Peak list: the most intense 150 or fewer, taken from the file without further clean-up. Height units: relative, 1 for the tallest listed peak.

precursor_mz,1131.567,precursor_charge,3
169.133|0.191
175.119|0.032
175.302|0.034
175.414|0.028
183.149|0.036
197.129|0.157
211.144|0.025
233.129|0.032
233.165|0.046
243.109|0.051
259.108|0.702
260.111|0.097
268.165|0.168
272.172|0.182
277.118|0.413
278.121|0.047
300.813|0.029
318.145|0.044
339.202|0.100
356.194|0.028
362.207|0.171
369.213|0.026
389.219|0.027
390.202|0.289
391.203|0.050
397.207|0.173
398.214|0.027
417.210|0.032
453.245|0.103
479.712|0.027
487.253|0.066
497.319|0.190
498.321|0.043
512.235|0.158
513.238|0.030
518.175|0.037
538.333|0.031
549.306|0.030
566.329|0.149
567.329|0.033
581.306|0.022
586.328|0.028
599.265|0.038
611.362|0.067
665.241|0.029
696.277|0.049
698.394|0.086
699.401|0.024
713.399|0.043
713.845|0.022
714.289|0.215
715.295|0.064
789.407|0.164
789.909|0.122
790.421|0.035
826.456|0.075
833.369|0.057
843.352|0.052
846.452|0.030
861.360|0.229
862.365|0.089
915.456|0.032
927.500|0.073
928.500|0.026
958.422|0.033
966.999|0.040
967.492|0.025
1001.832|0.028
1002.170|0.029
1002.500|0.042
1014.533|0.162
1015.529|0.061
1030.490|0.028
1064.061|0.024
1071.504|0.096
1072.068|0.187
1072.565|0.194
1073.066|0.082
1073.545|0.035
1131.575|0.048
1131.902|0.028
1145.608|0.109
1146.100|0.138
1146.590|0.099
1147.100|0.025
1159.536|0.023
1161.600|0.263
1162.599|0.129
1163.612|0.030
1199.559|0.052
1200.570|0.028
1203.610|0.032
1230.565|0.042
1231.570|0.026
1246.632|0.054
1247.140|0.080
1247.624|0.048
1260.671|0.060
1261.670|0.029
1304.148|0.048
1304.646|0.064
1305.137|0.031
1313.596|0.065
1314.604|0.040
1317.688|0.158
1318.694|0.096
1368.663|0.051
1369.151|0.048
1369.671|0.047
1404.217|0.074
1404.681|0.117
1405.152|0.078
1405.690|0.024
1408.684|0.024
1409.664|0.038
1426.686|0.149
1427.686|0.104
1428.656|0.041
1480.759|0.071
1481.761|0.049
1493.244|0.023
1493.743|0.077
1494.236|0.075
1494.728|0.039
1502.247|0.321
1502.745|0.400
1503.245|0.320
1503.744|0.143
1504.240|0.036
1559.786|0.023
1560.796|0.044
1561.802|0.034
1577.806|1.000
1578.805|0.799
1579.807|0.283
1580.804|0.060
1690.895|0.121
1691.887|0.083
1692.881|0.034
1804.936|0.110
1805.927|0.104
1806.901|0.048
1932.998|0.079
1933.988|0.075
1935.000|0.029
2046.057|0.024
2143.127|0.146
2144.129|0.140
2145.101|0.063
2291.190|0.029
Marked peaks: 175.119 y_1, 272.172 y_2, 497.319 y_4, 611.362 y_5, 698.394 y_6, 826.456 y_7, 927.500 y_8, 1014.533 y_9, 1161.600 y_10, 581.306 y_10²⁺, 1260.671 y_11, 1317.688 y_12, 1480.759 y_13, 1577.806 y_14, 789.407 y_14²⁺, 1690.895 y_15, 1804.936 y_16, 1932.998 y_17, 966.999 y_17²⁺, 2143.127 y_19, 1072.068 y_19²⁺, 1145.608 y_20²⁺, 1246.632 y_22²⁺, 1304.148 y_23²⁺, 1368.663 y_24²⁺, 1502.247 y_27²⁺, 1001.832 y_27³⁺, 277.118 b_2, 390.202 b_3, 487.253 b_4, 586.328 b_5, 1559.786 y_14-H2O, 1493.244 y_27-H2O²⁺, 1493.743 y_27-NH3²⁺, 259.108 b_2-H2O, 362.207 a_3, 169.133 internal PV-CO, 183.149 internal IP-CO, 197.129 internal PV, 211.144 internal IP, 243.109 internal QN, 268.165 internal PVA, 318.145 internal PYG, 339.202 internal PIQ, 356.194 internal IQN, 397.207 internal PVAE, 417.210 internal PYGV, 453.245 internal PIQN, 512.235 internal PVAED, 566.329 internal PIQNL, 599.265 internal PVAEDS, 260.111 b_2-H2O 13C, 278.121 b_2 13C, 391.203 b_3 13C, 398.214 internal PVAE 13C, 498.321 y_4 13C, 513.238 internal PVAED 13C, 567.329 internal PIQNL 13C, 699.401 y_6 13C, 789.909 y_14²⁺ 13C, 928.500 y_8 13C, 967.492 y_17²⁺ 13C, 1002.170 y_27³⁺ 13C, 1002.500 y_27³⁺ 13C2, 1015.529 y_9 13C, 1072.565 y_19²⁺ 13C, 1073.066 y_19²⁺ 13C2, 1146.100 y_20²⁺ 13C, 1162.599 y_10 13C, 1163.612 y_10 13C2, 1247.140 y_22²⁺ 13C, 1261.670 y_11 13C, 1304.646 y_23²⁺ 13C, 1305.137 y_23²⁺ 13C2, 1318.694 y_12 13C, 1481.761 y_13 13C, 1494.236 y_27-NH3²⁺ 13C, 1494.728 y_27-NH3²⁺ 13C2, 1502.745 y_27²⁺ 13C, 1503.245 y_27²⁺ 13C2, 1503.744 y_27²⁺ 13C3, 1578.805 y_14 13C, 1579.807 y_14 13C2, 1580.804 y_14 13C3, 1691.887 y_15 13C, 1692.881 y_15 13C2, 1805.927 y_16 13C, 1933.988 y_17 13C, 1935.000 y_17 13C2, 2144.129 y_19 13C
Plausible peptides:
#1 [Acetyl]-SFIPVAEDSDFPIQNLPYGVFSTQSNPKPR (0.99)
Monoisotopic mass: 3391.6725 Da
Matched intensity: 79%
Backbone bonds with an ion: 25 of 29
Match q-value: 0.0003
Protein match: Fumarylacetoacetase (Fah, P25093)
Position in protein: 2-31
Organism: Rattus norvegicus
Neutral mass: 3391.679 Da

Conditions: The sample originates from Rattus norvegicus. Sample details: strain: Sprague-Dawley; material: liver; treatment: none (standard diet alone); dose: 0 mg/kg body weight; medium: standard diet; time: 12 weeks. The digest was prepared with trypsin. Instrument: Q Exactive, HCD.